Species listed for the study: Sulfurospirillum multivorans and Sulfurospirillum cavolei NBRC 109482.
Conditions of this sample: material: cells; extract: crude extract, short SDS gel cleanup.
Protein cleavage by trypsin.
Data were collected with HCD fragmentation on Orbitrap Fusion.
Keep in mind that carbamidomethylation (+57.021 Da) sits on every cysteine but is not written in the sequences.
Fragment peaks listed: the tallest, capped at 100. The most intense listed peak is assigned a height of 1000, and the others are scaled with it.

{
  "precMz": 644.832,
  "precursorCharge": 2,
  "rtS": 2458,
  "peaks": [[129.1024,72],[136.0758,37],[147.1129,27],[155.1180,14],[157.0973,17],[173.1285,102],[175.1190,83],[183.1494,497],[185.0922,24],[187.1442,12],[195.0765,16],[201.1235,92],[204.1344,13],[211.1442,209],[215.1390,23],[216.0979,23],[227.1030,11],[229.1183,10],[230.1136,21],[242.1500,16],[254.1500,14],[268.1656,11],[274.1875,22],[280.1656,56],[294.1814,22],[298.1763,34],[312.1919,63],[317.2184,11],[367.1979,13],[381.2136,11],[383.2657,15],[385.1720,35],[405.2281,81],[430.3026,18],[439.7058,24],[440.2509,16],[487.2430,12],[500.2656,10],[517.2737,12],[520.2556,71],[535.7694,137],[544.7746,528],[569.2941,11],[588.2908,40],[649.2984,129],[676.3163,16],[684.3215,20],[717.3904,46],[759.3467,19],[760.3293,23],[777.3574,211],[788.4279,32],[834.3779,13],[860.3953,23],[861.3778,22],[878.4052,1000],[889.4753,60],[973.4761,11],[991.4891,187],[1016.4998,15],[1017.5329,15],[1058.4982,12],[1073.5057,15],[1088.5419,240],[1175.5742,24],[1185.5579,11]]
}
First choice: LSPITQEDMVR, near certain, 99%
Theoretical neutral mass: 1287.6493 Da
Bond coverage: 10 of 10
Taxon: Sulfurospirillum multivorans
Measured neutral mass: 1287.649 Da
Fragment matches: 157.0973 is internal SP-CO; 173.1285 is a2; 175.1190 is y1; 183.1494 is internal PI-CO; 185.0922 is internal SP; 187.1442 is internal IT-CO; 201.1235 is b2; 211.1442 is internal PI; 215.1390 is internal IT; 230.1136 is internal TQ; 274.1875 is y2; 280.1656 is b3-H2O; 294.1814 is internal PIT-H2O; 298.1763 is b3; 312.1919 is internal PIT; 405.2281 is y3; 439.7058 is y7++; 440.2509 is internal PITQ; 487.2430 is y8-H2O++; 520.2556 is y4; 535.7694 is y9-H2O++; 544.7746 is y9++; 569.2941 is internal PITQE; 588.2908 is y10++; 649.2984 is y5; 684.3215 is internal PITQED; 759.3467 is y6-H2O; 760.3293 is y6-NH3; 777.3574 is y6; 860.3953 is y7-H2O; 861.3778 is y7-NH3; 878.4052 is y7; 973.4761 is y8-H2O; 991.4891 is y8; 1088.5419 is y9; 1175.5742 is y10
Another precursor seems to contribute: ASLQTASINLDR [z=2] - 517.2737 is y4; 717.3904 is y6; 788.4279 is y7; 889.4753 is y8; 1017.5329 is y9